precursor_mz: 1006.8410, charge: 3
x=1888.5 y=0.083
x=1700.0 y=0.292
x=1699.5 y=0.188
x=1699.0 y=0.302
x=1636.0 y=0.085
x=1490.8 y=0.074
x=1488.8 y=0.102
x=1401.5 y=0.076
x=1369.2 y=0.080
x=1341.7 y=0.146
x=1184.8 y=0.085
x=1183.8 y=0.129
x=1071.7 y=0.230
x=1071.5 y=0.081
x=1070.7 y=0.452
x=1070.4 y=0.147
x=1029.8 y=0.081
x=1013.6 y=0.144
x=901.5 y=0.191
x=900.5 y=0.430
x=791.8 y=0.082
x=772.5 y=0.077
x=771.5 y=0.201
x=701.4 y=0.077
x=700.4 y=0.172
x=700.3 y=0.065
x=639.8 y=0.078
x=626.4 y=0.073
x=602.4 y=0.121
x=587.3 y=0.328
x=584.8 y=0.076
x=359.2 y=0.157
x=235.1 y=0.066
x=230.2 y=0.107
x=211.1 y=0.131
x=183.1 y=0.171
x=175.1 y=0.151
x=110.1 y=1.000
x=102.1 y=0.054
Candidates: {"[+229.1629]-ELDLAELGLHPLFSSC[+57.0215]FEEGELQR": "secure, 99%"}
PTMs: a TMT 6/10/11-plex tag on the N-terminus and carbamidomethylation on C16 | Monoisotopic mass: 3017.5007 Da | Share of listed intensity explained: 65% | Bonds covered: 13 of 23 | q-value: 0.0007 | Protein: ATP-dependent RNA helicase DDX54 (Ddx54, Q8K4L0) | Residues: 537-560 | Precursor neutral mass: 3017.501 Da | Order taken from the database: L2-D3, P11-L12, S14-E19, G20-Q23
Annotated peaks:
x=1888.5 y=0.083 unassigned
x=1700.0 y=0.292 unassigned
x=1699.5 y=0.188 unassigned
x=1699.0 y=0.302 y_14
x=1636.0 y=0.085 unassigned
x=1490.8 y=0.074 unassigned
x=1488.8 y=0.102 y_12
x=1401.5 y=0.076 unassigned
x=1369.2 y=0.080 unassigned
x=1341.7 y=0.146 y_11
x=1184.8 y=0.085 b_9 iso1
x=1183.8 y=0.129 b_9
x=1071.7 y=0.230 unassigned
x=1071.5 y=0.081 unassigned
x=1070.7 y=0.452 b_8
x=1070.4 y=0.147 unassigned
x=1029.8 y=0.081 unassigned
x=1013.6 y=0.144 b_7
x=901.5 y=0.191 b_6 iso1
x=900.5 y=0.430 b_6
x=791.8 y=0.082 unassigned
x=772.5 y=0.077 b_5 iso1
x=771.5 y=0.201 b_5
x=701.4 y=0.077 b_4 iso1
x=700.4 y=0.172 b_4
x=700.3 y=0.065 unassigned
x=639.8 y=0.078 unassigned
x=626.4 y=0.073 unassigned
x=602.4 y=0.121 y_5
x=587.3 y=0.328 b_3
x=584.8 y=0.076 unassigned
x=359.2 y=0.157 b_1
x=235.1 y=0.066 unassigned
x=230.2 y=0.107 unassigned
x=211.1 y=0.131 unassigned
x=183.1 y=0.171 unassigned
x=175.1 y=0.151 y_1
x=110.1 y=1.000 Imm-H
x=102.1 y=0.054 unassigned

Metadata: Material from Mus musculus was analysed. Sample details: strain: FVB; material: embryo lysate; time: embryonic day 11.5; extract: 4xS1m aptamer RNA pulldown, RNase A eluate. The proteins were cleaved with trypsin. Acquired on LTQ Orbitrap Elite with HCD. Fragment tolerance: 0.5 m/z.